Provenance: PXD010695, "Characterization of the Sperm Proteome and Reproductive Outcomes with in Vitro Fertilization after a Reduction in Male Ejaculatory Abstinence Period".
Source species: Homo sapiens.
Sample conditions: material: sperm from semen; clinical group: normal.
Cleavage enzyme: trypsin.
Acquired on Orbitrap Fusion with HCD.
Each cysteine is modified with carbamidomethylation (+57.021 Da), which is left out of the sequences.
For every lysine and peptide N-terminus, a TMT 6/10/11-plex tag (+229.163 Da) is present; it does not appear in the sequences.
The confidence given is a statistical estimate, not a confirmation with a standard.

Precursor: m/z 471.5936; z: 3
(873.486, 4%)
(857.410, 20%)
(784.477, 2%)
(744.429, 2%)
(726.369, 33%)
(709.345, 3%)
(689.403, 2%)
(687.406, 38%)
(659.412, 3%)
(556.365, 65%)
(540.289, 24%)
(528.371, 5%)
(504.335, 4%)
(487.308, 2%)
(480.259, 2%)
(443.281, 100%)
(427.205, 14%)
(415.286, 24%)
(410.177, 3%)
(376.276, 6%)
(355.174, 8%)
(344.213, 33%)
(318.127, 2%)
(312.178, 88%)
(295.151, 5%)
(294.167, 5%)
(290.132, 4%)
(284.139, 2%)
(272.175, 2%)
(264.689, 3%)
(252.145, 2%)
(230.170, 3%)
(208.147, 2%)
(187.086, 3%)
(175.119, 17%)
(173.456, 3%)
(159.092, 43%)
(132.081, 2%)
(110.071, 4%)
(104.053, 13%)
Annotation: 104.053: immonium M, 110.071: immonium H, 159.092: immonium W, 175.119: y1, 230.170: whole tag, 290.132: internal-MW-CO, 294.167: y2-H2O, 295.151: y2-NH3, 312.178: y2, 318.127: internal-MW, 344.213: b1, 355.174: y5-NH3++, 410.177: y3-NH3, 415.286: a2, 427.205: y3, 443.281: b2, 528.371: a3, 540.289: y4, 556.365: b3, 659.412: a4, 687.406: b4, 709.345: y5-NH3, 726.369: y5, 857.410: y6, 873.486: b5
Best hit: NVIMWLDHR - near certain, 99%
Modified residues: only the fixed ones
Elemental formula: C61[13C]4H102N17[15N]O15S
Error: -0.5 ppm
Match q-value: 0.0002
From protein: FGGY carbohydrate kinase domain-containing protein (FGGY, Q96C11)
Organism: Homo sapiens
Order not shown by the fragments: none